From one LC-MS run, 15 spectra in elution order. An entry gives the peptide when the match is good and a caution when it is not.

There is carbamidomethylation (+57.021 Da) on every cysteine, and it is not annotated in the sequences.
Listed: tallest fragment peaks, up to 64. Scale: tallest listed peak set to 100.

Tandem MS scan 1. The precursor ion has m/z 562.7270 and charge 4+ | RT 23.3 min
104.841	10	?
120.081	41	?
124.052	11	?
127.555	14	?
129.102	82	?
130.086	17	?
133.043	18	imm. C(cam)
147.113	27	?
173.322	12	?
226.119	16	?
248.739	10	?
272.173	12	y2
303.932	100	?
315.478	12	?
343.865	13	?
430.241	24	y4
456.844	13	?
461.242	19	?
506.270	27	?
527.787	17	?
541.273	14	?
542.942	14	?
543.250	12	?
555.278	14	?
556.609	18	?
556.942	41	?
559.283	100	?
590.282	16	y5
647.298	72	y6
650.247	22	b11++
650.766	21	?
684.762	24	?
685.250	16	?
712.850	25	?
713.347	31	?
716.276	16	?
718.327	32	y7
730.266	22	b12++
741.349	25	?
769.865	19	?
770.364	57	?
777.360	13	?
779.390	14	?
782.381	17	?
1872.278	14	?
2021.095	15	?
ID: GRSPSDCCHNQCAAGCTGPR (prob. 90%)

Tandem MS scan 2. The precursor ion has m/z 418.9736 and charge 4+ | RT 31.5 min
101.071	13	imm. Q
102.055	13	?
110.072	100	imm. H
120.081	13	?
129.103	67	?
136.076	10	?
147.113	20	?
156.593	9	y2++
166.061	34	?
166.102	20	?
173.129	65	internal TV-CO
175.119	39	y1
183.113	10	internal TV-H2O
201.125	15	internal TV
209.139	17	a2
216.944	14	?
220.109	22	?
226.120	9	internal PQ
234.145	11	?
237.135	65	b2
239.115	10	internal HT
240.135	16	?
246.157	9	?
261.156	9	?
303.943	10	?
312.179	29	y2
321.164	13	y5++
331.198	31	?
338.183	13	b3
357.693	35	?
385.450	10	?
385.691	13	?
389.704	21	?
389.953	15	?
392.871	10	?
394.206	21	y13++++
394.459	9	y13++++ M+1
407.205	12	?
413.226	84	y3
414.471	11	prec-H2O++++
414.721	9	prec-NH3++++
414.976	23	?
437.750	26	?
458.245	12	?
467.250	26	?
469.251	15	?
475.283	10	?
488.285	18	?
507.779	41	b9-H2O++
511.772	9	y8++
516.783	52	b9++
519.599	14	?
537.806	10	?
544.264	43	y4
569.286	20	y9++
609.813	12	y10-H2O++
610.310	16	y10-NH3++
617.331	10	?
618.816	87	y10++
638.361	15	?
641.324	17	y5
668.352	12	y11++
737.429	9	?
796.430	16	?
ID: VHTVVDRPQPMTHR (prob. 99%)

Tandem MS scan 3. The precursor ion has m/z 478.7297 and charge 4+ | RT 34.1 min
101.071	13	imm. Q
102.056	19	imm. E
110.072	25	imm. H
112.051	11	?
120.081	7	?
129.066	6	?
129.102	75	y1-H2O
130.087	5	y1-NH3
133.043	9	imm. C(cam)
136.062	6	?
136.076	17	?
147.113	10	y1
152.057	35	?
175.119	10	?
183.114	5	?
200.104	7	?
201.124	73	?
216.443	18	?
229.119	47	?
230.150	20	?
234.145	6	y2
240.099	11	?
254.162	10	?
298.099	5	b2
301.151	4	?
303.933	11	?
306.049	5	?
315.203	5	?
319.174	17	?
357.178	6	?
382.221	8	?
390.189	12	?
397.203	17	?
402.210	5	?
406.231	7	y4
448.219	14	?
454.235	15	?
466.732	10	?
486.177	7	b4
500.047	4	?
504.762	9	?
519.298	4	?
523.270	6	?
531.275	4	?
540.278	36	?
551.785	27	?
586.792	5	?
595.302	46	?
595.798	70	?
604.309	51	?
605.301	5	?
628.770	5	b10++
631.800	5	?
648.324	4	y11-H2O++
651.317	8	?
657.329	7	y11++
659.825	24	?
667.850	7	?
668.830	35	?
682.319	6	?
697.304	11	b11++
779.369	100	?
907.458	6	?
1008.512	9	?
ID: HCSTLEEQRDHLTASK (prob. 90%)

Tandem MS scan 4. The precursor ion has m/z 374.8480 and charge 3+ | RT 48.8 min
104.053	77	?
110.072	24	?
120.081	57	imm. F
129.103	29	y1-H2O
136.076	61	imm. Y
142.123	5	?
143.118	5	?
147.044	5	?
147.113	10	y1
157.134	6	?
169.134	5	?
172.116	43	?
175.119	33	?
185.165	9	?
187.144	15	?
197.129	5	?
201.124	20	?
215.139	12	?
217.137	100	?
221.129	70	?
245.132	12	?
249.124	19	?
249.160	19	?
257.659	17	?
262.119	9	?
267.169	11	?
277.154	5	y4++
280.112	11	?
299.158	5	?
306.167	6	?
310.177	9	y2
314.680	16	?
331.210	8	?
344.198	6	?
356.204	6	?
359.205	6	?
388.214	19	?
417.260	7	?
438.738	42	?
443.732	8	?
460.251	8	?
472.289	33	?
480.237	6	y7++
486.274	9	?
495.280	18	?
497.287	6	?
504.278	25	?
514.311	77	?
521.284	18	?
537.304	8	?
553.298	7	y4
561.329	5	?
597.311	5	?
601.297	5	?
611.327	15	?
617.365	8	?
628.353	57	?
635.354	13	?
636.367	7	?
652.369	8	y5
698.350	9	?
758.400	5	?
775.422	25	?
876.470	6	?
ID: YCFVDKYK (prob. 90%)
Another precursor seems to contribute: GLRPHLLIHEGVR, 4+, precursor 374.98. Ions: y1 175.119, y3 331.210, y4 460.251, b5 561.329, y5 597.311

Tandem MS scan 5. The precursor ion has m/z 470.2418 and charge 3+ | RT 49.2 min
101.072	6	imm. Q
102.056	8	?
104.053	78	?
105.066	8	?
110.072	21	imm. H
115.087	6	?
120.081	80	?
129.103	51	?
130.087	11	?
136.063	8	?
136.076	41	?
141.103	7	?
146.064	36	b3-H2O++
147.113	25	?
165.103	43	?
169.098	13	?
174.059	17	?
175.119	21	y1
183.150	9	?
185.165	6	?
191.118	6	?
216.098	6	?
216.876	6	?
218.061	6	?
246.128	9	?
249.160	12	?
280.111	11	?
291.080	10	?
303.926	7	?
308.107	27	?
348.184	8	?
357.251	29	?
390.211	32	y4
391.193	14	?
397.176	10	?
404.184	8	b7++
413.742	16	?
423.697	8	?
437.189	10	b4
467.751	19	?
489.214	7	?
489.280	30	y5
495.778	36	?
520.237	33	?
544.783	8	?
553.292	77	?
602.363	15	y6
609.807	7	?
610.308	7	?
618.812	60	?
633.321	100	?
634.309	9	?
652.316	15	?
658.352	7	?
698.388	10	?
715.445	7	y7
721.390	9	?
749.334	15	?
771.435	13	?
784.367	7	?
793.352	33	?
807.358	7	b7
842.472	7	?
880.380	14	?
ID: GHNQPCLLVGTGR (prob. 90%)

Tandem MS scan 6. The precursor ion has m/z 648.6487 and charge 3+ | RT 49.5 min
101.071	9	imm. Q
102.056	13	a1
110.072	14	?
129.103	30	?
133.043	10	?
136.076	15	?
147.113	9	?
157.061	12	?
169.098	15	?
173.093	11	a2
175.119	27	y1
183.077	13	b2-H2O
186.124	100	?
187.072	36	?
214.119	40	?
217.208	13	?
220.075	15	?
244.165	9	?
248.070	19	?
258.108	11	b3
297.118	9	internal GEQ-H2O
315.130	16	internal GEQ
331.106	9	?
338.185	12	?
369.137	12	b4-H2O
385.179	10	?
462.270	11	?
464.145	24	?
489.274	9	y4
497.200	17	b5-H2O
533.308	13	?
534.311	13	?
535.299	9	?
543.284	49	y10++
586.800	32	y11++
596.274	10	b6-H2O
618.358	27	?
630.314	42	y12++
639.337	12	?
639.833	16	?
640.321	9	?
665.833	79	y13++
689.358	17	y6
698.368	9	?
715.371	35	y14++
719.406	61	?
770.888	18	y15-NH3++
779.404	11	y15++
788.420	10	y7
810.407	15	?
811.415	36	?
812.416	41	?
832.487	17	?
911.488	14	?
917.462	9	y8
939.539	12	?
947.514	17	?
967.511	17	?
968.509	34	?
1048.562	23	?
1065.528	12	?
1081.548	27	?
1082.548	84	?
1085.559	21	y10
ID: EAGEQVASSPAEVAEKADR (prob. 99%)

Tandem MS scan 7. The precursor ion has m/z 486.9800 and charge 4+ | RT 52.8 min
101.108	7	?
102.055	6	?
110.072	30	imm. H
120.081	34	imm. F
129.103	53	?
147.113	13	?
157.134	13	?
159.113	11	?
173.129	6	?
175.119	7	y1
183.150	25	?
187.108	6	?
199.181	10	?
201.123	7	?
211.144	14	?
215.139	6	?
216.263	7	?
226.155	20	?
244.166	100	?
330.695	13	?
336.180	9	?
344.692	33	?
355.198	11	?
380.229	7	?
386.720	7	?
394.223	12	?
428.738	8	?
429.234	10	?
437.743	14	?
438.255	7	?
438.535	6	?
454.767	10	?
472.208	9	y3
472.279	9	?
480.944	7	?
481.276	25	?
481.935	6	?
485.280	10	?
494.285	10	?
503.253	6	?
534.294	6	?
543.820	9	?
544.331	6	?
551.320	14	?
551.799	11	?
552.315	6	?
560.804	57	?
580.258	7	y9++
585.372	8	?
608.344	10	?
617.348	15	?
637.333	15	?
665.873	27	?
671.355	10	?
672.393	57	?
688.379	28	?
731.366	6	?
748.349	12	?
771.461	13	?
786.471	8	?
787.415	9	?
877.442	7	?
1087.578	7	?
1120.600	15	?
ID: QHPYLFSQCQAIHCR (prob. 60%)
Another precursor seems to contribute: KPLPDHVSIVEPK, 3+, precursor 486.95. Ions: y1 147.113, b2 226.155, y2 244.166, y4 472.279, b5 551.320, y6 672.393, b6 688.379, y7 771.461, y10 1120.600

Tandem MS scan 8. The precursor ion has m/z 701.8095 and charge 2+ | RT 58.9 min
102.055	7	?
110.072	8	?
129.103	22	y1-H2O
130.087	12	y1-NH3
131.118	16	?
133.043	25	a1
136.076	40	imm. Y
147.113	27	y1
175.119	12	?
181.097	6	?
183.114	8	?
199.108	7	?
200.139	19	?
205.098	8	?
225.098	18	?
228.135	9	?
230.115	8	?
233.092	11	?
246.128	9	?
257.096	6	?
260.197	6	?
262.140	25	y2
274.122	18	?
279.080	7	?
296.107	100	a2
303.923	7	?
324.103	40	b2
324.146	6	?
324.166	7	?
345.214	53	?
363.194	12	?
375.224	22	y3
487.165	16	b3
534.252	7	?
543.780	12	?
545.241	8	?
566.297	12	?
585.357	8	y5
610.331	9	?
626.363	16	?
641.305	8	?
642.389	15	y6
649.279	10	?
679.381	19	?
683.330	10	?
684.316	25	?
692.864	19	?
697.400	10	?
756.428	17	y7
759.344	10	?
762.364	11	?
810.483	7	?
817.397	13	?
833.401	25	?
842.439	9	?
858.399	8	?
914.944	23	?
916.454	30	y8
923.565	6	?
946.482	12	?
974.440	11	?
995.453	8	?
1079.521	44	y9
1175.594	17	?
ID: CYYCNGPILDK (prob. 99%)
Another precursor seems to contribute: QVTQLAIDTEER, 2+, precursor 701.86. Ions: y1 175.119, b2 228.135, y4 534.252, y5 649.279, y6 762.364, y7 833.401, y8 946.482, y10 1175.594

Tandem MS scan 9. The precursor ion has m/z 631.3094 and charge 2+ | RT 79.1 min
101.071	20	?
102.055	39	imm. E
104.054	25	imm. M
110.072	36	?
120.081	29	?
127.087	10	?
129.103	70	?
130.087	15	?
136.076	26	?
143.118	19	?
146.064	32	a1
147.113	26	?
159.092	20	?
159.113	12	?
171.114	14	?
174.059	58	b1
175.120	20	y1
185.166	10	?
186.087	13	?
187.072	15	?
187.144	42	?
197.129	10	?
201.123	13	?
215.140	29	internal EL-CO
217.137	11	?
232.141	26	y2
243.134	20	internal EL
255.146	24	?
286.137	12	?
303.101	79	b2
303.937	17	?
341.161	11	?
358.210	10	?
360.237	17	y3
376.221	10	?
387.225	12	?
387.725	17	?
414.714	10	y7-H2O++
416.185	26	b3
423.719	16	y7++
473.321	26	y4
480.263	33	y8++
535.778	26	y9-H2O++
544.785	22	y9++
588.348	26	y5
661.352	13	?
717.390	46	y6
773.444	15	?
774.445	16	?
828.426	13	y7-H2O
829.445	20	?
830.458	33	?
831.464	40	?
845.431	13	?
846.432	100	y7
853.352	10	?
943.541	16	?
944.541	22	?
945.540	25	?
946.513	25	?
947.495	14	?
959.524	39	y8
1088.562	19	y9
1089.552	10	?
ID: [+42.0106]-MELEEDLKGR (prob. 99%)

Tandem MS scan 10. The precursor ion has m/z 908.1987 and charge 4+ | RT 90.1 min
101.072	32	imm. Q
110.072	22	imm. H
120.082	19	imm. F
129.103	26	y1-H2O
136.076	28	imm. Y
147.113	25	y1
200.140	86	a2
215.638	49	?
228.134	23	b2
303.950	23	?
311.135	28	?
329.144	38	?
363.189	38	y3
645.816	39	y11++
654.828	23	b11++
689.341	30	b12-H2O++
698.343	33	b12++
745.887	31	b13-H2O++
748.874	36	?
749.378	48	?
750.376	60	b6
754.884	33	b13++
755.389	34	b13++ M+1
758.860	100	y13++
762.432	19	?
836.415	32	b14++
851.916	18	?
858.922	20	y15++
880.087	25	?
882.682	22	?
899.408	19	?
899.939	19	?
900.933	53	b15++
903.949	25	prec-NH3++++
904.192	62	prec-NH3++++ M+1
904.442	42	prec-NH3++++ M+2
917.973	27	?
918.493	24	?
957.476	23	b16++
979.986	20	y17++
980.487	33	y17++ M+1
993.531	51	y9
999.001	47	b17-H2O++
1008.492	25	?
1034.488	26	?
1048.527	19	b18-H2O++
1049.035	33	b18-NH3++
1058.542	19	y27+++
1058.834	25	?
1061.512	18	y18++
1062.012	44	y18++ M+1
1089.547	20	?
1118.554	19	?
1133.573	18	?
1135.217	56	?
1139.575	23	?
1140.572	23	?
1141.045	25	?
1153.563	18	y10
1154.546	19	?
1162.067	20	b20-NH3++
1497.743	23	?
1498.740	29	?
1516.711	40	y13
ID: NINDHRPVFSQSLYELTVPEHCPTGYLVTDK (prob. 99%)

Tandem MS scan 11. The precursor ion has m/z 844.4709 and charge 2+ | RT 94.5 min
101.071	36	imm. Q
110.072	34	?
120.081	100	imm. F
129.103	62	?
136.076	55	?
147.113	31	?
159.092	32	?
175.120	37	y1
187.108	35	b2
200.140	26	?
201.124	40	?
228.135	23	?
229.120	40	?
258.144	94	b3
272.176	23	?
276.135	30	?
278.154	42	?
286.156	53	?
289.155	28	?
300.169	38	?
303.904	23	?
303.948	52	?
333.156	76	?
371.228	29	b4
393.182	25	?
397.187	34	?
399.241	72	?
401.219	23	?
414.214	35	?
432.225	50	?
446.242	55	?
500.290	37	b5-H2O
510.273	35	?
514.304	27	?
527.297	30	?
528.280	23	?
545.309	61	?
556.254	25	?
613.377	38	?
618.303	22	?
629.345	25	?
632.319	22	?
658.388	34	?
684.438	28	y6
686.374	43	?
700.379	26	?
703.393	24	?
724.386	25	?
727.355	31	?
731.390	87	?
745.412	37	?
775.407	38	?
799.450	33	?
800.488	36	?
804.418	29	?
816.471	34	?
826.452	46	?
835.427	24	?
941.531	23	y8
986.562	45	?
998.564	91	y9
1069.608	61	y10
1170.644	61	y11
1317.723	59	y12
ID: SVAIFTAGQESPIVLR (prob. 99%)

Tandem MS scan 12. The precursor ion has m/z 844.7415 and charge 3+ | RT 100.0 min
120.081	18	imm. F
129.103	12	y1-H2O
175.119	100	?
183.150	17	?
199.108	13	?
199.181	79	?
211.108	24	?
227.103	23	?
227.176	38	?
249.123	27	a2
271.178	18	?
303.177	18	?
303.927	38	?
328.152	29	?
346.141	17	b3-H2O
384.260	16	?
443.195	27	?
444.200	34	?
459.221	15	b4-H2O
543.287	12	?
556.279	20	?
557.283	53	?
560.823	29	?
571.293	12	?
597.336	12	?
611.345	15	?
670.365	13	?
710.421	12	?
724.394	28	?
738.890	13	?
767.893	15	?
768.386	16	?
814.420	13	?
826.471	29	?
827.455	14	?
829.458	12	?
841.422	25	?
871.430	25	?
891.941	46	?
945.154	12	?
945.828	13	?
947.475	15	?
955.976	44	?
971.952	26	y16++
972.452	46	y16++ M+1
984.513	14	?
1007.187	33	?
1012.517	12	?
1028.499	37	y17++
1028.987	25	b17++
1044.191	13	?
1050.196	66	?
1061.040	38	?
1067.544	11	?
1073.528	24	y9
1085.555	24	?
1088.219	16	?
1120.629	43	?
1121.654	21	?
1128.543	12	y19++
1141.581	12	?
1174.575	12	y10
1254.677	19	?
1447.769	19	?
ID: EFSLLTTNEHWTPCILNEAEK (prob. 90%)

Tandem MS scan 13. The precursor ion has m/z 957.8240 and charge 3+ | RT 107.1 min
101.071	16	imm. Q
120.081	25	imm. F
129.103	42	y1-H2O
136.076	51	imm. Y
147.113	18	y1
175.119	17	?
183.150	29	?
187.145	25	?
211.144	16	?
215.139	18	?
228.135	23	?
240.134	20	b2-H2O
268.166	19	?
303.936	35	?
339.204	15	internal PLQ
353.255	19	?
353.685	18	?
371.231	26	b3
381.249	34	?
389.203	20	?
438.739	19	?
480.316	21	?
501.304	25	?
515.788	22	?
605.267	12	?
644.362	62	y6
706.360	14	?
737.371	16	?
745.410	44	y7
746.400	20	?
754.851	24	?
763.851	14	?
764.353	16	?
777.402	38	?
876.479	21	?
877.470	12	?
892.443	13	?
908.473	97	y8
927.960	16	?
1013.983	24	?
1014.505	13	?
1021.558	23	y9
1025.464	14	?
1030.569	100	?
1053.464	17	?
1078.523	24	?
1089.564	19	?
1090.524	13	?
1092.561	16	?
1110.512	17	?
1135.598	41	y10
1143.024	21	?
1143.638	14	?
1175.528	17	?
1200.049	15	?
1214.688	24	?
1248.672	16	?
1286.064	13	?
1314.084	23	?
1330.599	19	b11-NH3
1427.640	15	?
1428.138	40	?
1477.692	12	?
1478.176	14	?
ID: EKIPLQFSEDCLYLNIYTPADLTK (prob. 90%)

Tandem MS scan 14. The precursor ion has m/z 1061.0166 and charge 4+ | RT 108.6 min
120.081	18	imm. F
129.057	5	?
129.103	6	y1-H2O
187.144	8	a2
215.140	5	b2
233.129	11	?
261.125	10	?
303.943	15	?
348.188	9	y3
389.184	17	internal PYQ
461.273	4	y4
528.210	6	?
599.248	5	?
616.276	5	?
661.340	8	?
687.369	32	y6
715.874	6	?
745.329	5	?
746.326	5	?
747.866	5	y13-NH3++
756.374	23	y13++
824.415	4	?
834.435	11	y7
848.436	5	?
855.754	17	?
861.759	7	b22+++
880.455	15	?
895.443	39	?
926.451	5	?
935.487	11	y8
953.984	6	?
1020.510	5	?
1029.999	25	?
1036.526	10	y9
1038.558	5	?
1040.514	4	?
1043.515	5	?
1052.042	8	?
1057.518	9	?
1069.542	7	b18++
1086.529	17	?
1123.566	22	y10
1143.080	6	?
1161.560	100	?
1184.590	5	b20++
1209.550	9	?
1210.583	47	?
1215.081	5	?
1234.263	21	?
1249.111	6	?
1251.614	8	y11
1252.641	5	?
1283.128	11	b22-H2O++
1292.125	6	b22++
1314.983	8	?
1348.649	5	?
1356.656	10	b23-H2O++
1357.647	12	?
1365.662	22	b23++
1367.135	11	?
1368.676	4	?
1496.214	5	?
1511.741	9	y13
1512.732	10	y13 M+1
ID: TLDAMAFNKFNVLHWHIVDDQSFPYQSTTFPELSNK (prob. 90%)

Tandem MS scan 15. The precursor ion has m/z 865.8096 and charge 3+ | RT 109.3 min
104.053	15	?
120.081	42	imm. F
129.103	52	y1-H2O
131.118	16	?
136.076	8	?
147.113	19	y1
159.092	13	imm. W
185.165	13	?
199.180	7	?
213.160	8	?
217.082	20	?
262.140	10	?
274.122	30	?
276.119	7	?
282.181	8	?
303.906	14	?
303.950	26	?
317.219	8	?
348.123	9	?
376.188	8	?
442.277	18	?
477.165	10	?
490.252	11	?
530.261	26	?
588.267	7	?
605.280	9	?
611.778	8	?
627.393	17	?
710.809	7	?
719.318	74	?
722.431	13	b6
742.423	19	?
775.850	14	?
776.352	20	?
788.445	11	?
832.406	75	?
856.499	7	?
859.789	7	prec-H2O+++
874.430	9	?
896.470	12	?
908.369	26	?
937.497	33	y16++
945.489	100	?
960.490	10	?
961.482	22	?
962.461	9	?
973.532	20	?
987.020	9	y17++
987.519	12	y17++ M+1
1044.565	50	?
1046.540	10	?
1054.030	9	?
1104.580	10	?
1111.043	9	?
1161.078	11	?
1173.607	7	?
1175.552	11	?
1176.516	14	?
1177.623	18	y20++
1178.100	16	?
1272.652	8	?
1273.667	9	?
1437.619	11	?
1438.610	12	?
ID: KLFSFVPSWNLTCKDSLLQALK (prob. 60%)

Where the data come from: The analysed material came from Mus musculus. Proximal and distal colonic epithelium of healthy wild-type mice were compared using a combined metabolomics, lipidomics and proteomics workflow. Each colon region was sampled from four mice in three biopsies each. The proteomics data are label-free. Recorded for this sample: genotype: wild type; health: healthy. Digestion: trypsin. The instrument was Q Exactive HF-X, and the fragmentation method was HCD.